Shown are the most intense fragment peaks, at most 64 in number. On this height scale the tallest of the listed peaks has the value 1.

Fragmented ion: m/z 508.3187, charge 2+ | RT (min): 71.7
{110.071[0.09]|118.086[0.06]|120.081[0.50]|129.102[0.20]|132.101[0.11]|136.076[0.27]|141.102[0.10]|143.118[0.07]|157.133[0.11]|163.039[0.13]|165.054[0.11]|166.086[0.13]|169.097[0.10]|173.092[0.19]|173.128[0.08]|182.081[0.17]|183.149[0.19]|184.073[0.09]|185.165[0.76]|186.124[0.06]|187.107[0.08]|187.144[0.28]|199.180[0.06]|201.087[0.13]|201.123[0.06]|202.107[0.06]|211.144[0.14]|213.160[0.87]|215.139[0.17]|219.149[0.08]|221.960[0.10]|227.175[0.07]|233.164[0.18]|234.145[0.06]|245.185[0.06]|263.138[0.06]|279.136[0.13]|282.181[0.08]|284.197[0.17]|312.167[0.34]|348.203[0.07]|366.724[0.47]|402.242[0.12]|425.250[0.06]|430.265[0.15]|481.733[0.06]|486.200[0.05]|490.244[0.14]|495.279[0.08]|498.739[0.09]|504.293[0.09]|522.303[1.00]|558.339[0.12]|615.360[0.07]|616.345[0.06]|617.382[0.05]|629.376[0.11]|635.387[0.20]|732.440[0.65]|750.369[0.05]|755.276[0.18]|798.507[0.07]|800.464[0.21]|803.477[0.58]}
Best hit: VLAPLPLHGV - high, 99%
Modified residues: none | Molecular formula: C49H82N12O11 | Error: +0.2 ppm
Fragment matches:
{110.071[0.09] "H immonium"|118.086[0.06] "y1"|120.081[0.50] "unassigned"|129.102[0.20] "unassigned"|132.101[0.11] "unassigned"|136.076[0.27] "unassigned"|141.102[0.10] "internal AP-CO"|143.118[0.07] "unassigned"|157.133[0.11] "unassigned"|163.039[0.13] "unassigned"|165.054[0.11] "unassigned"|166.086[0.13] "unassigned"|169.097[0.10] "internal AP"|173.092[0.19] "unassigned"|173.128[0.08] "unassigned"|182.081[0.17] "unassigned"|183.149[0.19] "internal PL-CO"|184.073[0.09] "unassigned"|185.165[0.76] "a2"|186.124[0.06] "unassigned"|187.107[0.08] "unassigned"|187.144[0.28] "unassigned"|199.180[0.06] "unassigned"|201.087[0.13] "unassigned"|201.123[0.06] "unassigned"|202.107[0.06] "unassigned"|211.144[0.14] "internal PL"|213.160[0.87] "b2"|215.139[0.17] "unassigned"|219.149[0.08] "unassigned"|221.960[0.10] "unassigned"|227.175[0.07] "unassigned"|233.164[0.18] "unassigned"|234.145[0.06] "unassigned"|245.185[0.06] "unassigned"|263.138[0.06] "unassigned"|279.136[0.13] "unassigned"|282.181[0.08] "internal LAP"|284.197[0.17] "b3"|312.167[0.34] "y3"|348.203[0.07] "internal PLH"|366.724[0.47] "y7^2+"|402.242[0.12] "y8^2+"|425.250[0.06] "y4"|430.265[0.15] "unassigned"|481.733[0.06] "unassigned"|486.200[0.05] "unassigned"|490.244[0.14] "unassigned"|495.279[0.08] "unassigned"|498.739[0.09] "unassigned"|504.293[0.09] "unassigned"|522.303[1.00] "y5"|558.339[0.12] "internal PLPLH"|615.360[0.07] "internal PLPLHG"|616.345[0.06] "unassigned"|617.382[0.05] "unassigned"|629.376[0.11] "unassigned"|635.387[0.20] "y6"|732.440[0.65] "y7"|750.369[0.05] "unassigned"|755.276[0.18] "unassigned"|798.507[0.07] "unassigned"|800.464[0.21] "unassigned"|803.477[0.58] "y8"}

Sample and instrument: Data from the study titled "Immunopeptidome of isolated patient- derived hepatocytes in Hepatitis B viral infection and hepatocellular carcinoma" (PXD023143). Organism: Homo sapiens. Recorded for this sample: extract: HLA-I bound peptides (immunoprecipitation). No protease digestion was performed before the peptides were measured. The peptide ions were fragmented by HCD; the mass spectrometer was Orbitrap Fusion Lumos.